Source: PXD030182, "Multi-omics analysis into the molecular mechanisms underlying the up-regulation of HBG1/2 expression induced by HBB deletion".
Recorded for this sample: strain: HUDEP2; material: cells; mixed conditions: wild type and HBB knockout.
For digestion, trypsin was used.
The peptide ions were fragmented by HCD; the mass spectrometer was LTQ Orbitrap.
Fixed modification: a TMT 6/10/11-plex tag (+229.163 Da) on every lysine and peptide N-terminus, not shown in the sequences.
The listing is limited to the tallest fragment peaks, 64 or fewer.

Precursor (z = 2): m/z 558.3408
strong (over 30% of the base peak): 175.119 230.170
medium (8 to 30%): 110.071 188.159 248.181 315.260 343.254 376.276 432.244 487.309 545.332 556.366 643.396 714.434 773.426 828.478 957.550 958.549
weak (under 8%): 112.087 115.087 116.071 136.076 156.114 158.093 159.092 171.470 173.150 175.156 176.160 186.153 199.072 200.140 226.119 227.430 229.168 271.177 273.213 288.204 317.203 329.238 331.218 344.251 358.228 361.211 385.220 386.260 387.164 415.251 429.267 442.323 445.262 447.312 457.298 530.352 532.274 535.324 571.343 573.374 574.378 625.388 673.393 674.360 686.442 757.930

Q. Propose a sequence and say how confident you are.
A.
1. LVNSANIR | very high, 99%

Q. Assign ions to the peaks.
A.
m/z 112.087: Imm-R-NH3
m/z 158.093: y_1-NH3
m/z 175.119: y_1
m/z 230.170: intact tag
m/z 271.177: y_2-NH3
m/z 288.204: y_2
m/z 315.260: a_1
m/z 343.254: b_1
m/z 385.220: y_3-NH3
m/z 387.164: int(NSAN)
m/z 442.323: b_2
m/z 556.366: b_3
m/z 625.388: b_4-H2O
m/z 643.396: b_4
m/z 674.360: y_6
m/z 686.442: a_5
m/z 714.434: b_5
m/z 773.426: y_7
m/z 828.478: b_6

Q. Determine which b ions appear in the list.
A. b1, b2, b3, b4, b5 and b6.

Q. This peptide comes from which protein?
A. Nocturnin (NOCT, Q9UK39), residues 247 to 254.

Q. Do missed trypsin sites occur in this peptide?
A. Zero missed sites.